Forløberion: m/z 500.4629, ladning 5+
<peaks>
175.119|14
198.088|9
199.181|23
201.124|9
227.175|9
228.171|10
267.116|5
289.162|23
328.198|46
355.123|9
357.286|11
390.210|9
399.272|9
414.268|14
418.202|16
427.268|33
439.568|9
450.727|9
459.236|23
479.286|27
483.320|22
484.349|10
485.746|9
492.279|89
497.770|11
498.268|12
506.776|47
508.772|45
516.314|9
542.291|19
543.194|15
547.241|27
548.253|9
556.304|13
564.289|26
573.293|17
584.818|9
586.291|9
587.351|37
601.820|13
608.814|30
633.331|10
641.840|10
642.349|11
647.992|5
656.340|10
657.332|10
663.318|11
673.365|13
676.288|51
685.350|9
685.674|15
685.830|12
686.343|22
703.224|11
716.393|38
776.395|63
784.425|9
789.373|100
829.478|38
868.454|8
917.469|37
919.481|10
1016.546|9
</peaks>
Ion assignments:
175.12  y1
289.16  y2
418.20  y3
547.24  y4
676.29  y5
789.37  y6
917.47  y7
459.24  y7^2
1016.55  y8
508.77  y8^2
573.29  y9^2
608.81  y10^2
328.20  b4
427.27  b5
542.29  b6
656.34  b8
784.43  b9
506.78  b11^2
556.30  b12^2
584.82  b13^2
390.21  b13^3
641.84  b14^2
450.73  y7-17^2
564.29  y9-18^2
657.33  y11-17^2
685.35  y12-18^2
685.83  y12-17^2
497.77  b11-18^2
498.27  b11-17^2
633.33  b14-17^2
399.27  a5
228.17  int VK
Best candidate: KGAAVDGGKLDVGNAEVKLEEENR
Confidence: 99%
PTMs: none | Chemical formula: C104H176N32O39 | Error: +0.3 ppm | Bond coverage: 18 of 23 | Species: Homo sapiens | Precursor neutral mass: 2497.278 Da

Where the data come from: The sample under study is from Homo sapiens. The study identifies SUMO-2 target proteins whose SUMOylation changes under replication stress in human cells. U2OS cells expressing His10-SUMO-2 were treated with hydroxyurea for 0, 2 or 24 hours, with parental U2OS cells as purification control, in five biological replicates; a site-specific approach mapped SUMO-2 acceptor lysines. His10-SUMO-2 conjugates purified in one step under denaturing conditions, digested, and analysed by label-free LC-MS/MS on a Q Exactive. Conditions of this sample: strain: U2OS; treatment: untreated; time: 0 h; extract: His10-SUMO-2 conjugate purification (denaturing). Digestion enzyme: trypsin. The data were collected using HCD fragmentation.